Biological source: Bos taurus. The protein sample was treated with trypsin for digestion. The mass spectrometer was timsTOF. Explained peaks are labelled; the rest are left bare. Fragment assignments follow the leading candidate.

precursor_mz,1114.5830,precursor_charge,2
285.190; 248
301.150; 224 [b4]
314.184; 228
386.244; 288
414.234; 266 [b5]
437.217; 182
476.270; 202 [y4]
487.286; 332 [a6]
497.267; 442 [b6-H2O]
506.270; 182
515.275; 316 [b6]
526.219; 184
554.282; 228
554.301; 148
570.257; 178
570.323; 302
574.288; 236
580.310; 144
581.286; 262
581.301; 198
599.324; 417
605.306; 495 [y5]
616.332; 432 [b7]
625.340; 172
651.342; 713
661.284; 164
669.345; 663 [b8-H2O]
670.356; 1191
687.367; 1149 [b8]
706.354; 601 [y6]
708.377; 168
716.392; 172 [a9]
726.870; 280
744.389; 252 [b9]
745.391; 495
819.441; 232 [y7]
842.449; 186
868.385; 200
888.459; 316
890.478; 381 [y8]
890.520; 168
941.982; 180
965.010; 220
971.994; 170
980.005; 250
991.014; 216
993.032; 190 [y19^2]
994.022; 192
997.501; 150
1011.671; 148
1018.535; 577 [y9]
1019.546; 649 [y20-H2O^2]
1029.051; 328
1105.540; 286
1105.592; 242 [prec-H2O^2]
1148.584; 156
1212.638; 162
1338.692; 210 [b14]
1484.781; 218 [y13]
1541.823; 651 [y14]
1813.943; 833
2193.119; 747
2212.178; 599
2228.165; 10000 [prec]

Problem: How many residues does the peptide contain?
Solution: 22 residues.

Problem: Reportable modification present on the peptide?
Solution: The answer is no.

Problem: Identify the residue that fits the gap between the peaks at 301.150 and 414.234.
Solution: That is a gap of 113.084, so it matches leucine or isoleucine (L/I) (residue mass 113.084).

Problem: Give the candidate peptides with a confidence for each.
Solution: TAAGLTTAGPQQIQALTEEVTK
Assignment confidence: confident, 99%

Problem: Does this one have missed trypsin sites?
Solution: None.

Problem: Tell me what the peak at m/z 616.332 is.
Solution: The peak at m/z 616.332 comes from b7, that is, the first 7 residues (TAAGLTT), charge 1+.

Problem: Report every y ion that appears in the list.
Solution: y4, y5, y6, y7, y8, y9, y13, y14 and y19.